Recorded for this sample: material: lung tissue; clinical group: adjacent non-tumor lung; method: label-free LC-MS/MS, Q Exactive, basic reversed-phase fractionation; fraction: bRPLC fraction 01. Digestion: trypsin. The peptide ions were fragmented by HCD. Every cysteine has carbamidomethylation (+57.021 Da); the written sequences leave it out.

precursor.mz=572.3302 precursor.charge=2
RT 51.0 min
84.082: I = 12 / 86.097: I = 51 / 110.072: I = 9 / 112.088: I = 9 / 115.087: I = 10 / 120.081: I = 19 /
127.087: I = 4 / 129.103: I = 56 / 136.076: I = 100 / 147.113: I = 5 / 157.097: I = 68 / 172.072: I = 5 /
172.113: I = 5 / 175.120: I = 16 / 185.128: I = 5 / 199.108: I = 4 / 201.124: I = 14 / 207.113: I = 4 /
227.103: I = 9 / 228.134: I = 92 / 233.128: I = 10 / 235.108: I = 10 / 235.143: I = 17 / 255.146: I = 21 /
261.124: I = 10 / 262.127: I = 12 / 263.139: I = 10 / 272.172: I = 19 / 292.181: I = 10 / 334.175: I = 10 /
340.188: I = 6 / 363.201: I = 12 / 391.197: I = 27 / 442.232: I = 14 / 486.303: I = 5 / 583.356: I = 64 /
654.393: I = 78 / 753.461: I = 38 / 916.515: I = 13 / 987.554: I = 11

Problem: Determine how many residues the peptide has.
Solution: Number of residues: 10.

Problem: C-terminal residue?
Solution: Arginine (R).

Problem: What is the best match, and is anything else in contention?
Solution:
1. [Carbamyl]-LAYVAPTIPR (prob. 0.99)

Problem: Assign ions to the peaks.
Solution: 136.08 is imm. Y; 228.13 is b2; 654.39 is y6; 157.10 is b1; 583.36 is y5; 129.10 is a1; 86.10 is imm. L/I; 753.46 is y7; 391.20 is b3; 255.15 is y2-NH3; 272.17 is y2; 235.14 is internal YV-CO; 175.12 is y1; 916.52 is y8; 363.20 is a3; 987.55 is y9; 235.11 is internal AY; 334.18 is internal AYV; 263.14 is internal YV; 292.18 is y5^2; 112.09 is imm. R-NH3; 486.30 is y4; 199.11 is internal PT; 207.11 is internal AY-CO

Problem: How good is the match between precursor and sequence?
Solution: The expected m/z is 572.3297, making the error +0.9 ppm.

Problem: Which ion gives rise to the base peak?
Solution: m/z 136.076 is due to imm. Y, that is, the immonium ion of tyrosine.

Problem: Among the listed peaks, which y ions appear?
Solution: y1, y2, y4, y5, y6, y7, y8 and y9.